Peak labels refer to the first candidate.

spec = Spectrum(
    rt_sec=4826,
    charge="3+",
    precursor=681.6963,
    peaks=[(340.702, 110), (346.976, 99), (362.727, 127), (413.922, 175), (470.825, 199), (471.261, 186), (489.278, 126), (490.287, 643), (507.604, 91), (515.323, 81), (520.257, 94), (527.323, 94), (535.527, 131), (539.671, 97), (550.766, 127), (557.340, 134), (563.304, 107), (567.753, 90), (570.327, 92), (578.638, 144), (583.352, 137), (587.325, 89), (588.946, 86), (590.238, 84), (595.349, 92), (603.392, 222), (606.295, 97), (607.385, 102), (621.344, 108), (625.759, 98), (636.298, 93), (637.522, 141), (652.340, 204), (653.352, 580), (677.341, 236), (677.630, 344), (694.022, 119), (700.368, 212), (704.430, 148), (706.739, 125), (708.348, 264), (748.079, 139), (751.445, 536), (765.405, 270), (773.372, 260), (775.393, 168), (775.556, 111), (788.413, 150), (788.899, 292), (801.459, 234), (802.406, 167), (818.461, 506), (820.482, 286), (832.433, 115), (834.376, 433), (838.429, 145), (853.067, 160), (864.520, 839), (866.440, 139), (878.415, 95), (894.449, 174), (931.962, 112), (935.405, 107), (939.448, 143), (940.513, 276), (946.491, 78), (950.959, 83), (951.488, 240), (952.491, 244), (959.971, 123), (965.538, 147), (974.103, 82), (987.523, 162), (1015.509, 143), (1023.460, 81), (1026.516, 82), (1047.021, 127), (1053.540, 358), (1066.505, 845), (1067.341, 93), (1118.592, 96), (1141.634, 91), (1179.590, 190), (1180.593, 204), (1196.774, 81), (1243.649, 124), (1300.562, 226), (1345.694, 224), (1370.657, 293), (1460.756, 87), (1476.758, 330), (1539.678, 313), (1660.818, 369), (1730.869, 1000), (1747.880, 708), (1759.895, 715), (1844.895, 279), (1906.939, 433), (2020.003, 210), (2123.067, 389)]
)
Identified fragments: 652.34 y5, 765.41 y6 +L, 894.45 y7 +E, 951.49 y8 +G, 1066.51 y9 +D, 1179.59 y10 +I, 1460.76 y13 +PAI, 583.35 b6, 340.70 b7²⁺ +P, 751.45 b8 +A, 864.52 b9 +I, 471.26 y4-H2O, 1345.69 y12-H2O, 952.49 y8 M+1, 1180.59 y10 M+1
ID: VGLKGQPAIIDGELYNEVK [very likely]
Elemental formula: C92H151N23O29; Calculated mass: 2042.1048 Da; Share of listed intensity explained: 21%; Backbone bonds with an ion: 9 of 18; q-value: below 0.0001; Protein match: Nuclear migration protein nudC (NUDC, Q9Y266); Location: 209-227; Taxon: Homo sapiens

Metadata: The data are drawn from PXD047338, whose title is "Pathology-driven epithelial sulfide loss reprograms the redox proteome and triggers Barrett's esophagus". The sample was prepared from Homo sapiens. Biopsies lysed in HEN buffer with NBF-Cl; persulfidated proteins enriched (dimedone-based switch) or total proteome after methanol/chloroform precipitation; trypsin digestion, HLB desalting; nanoLC C18 gradient, timsTOF Pro 2 PASEF DDA; PEAKS Online. Sample conditions: material: esophageal biopsy. Protease: trypsin. Tandem mass spectra were obtained on timsTOF Pro 2.